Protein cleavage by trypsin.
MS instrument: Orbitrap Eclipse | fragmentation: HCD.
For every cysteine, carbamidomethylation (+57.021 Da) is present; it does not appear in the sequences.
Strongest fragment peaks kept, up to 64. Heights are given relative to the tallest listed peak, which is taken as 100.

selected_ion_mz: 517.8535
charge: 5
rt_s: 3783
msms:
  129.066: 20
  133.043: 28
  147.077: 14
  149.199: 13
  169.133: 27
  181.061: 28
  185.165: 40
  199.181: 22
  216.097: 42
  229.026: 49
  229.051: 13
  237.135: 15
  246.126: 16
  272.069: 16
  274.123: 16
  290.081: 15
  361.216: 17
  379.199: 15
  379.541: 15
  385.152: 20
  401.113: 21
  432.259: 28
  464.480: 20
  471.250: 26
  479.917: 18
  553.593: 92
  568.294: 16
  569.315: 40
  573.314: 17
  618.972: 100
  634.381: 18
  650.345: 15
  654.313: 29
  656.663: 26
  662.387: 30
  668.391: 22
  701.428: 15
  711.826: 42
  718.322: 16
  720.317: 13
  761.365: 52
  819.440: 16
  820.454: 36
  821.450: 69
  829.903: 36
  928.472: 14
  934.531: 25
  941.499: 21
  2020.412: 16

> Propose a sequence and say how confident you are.
SQECLIPVHVDGDGHCLVHAVSR
Probability correct: 99%

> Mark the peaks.
618.972: y17(3+) | 553.593: y15(3+) | 761.365: y14(2+) | 711.826: y13(2+) | 216.097: b2 | 569.315: y5 | 829.903: y15(2+) | 654.313: y12(2+) | 432.259: y4 | 133.043: imm. C(cam) | 656.663: y18(3+) | 471.250: y8(2+) | 668.391: y6 | 941.499: y8 | 361.216: y3 | 246.126: int CL-28 | 272.069: int EC-18 | 568.294: y10(2+) | 274.123: int CL | 379.199: y10(3+) | 290.081: int EC | 237.135: int VH

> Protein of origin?
Deubiquitinating protein VCPIP1 (VCPIP1, Q96JH7), residues 204 to 226.

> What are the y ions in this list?
y3, y4, y5, y6, y8, y10, y12, y13, y14, y15, y17 and y18.

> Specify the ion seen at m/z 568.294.
For m/z 568.294, the assignment is y10(2+): the last 10 residues (GHCLVHAVSR), charge 2+.